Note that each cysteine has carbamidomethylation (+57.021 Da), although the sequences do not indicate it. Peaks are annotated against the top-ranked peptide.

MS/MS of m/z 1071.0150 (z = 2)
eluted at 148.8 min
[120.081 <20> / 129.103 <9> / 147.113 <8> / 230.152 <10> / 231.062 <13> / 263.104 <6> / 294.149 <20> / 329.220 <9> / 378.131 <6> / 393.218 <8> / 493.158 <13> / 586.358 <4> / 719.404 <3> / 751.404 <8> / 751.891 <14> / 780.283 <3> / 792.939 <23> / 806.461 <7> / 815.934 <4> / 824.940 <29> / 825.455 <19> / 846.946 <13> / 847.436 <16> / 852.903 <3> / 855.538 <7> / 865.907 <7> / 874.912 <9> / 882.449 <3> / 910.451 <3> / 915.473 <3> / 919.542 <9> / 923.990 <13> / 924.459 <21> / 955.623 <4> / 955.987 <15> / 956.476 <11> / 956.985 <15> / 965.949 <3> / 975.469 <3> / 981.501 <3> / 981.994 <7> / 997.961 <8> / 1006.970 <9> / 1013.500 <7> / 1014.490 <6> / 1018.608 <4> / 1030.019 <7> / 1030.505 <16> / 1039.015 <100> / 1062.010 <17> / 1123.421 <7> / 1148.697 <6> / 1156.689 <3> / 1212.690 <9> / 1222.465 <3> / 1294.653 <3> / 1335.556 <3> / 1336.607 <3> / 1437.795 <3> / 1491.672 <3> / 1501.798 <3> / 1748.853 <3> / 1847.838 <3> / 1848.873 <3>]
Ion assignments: 1039.015 [parent-CH4SO 2+]; 824.940 [y15 2+]; 792.939 [y15-CH4SO 2+]; 294.149 [y2]; 120.081 [imm(F)]; 1062.010 [parent-H2O 2+]; 955.987 [y17 2+]; 493.158 [b4]; 923.990 [y17-CH4SO 2+]; 231.062 [b2]; 230.152 [y2-CH4SO]; 919.542 [y8]; 329.220 [y3-CH4SO]; 1212.690 [y11]; 129.103 [y1-H2O]; 874.912 [b16 2+]; 393.218 [y3]; 997.961 [b18 2+]; 751.404 [y14 2+]; 147.113 [y1]; 1013.500 [y18 2+]; 865.907 [b16-H2O 2+]; 855.538 [y8-CH4SO]; 981.994 [y18-CH4SO 2+ isotope]; 806.461 [y7]; 1123.421 [b10]; 378.131 [b3]; 1148.697 [y11-CH4SO]; 263.104 [int(DF)]; 1018.608 [y9]; 815.934 [y15-H2O 2+]; 586.358 [y6-CH4SO]; 1491.672 [b13]; 981.501 [y18-CH4SO 2+]; 780.283 [b7-H2O]; 719.404 [y14-CH4SO 2+]; 1437.795 [y14-CH4SO]; 1501.798 [y14]; 882.449 [y16 2+]
Interpretation: DDFDFGTMGHVIRGTVVM(ox)K
Chance of being right: 99%
Alternative assignments: none found
PTMs: oxidation on M18 | Calculated mass: 2140.0081 Da | Explained intensity: 70% | Protein: NAD(P) transhydrogenase, mitochondrial (NNT, Q13423) | Residues: 412-430 | Organism: Homo sapiens | Precursor neutral mass: 2140.015 Da | Stretches of unproven order: G6-M8, G9-H10, G14-V16

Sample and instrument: The sample was taken from Homo sapiens. Digest: trypsin. Peptides were fragmented with HCD.